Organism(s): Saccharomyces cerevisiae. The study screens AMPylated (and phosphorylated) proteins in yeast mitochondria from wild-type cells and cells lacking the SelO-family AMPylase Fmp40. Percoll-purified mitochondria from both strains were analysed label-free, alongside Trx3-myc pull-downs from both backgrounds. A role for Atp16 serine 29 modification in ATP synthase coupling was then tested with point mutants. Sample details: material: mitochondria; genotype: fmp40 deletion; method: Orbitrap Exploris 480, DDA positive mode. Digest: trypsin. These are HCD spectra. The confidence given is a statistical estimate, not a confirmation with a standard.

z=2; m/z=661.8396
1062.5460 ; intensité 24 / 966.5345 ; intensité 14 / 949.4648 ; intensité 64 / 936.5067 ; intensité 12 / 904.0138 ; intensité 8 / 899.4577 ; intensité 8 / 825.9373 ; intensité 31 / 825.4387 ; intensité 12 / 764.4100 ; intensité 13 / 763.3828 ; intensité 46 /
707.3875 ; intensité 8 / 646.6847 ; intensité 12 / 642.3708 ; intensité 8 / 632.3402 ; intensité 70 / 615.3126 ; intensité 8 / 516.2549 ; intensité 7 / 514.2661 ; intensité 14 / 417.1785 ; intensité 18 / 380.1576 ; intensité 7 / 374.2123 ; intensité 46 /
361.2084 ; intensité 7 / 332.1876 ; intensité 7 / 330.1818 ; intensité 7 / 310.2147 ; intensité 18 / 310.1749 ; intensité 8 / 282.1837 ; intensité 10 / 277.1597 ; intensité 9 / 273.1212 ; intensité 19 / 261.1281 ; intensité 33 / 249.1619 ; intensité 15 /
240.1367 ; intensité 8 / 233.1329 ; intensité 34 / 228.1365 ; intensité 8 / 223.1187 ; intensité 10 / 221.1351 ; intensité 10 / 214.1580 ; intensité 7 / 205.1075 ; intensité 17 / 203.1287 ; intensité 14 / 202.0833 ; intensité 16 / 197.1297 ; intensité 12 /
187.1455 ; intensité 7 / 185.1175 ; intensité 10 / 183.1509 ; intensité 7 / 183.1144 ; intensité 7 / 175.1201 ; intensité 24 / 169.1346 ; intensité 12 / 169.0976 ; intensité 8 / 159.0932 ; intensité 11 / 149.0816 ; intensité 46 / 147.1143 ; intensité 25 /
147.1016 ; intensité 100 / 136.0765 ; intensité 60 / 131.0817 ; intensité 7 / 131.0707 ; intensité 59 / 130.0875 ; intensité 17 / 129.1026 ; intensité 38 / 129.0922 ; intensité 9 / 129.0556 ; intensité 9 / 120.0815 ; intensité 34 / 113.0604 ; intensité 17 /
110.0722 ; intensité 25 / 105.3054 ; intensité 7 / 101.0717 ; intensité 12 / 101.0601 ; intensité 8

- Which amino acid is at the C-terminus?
  R, that is, arginine.

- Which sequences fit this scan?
  M(ox)LLWMPSTTAR, 99%

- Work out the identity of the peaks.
  632.3402 y6 | 949.4648 y8 | 374.2123 b3 | 763.3828 y7 | 233.1329 a2 | 261.1281 b2 | 175.1201 y1 | 1062.5460 y9 | 310.2147 b3-CH4SO | 197.1297 b2-CH4SO | 159.0932 Imm-W | 615.3126 y6-NH3 | 330.1818 y3-NH3

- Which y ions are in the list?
  y1, y6, y7, y8 and y9.

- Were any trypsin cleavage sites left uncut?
  No site was missed.

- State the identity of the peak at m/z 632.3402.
  mz=632.3402; ion=y6; description=the last 6 residues (PSTTAR), charge 1+

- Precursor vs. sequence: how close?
  Calc. m/z 661.8334, error +9.4 ppm.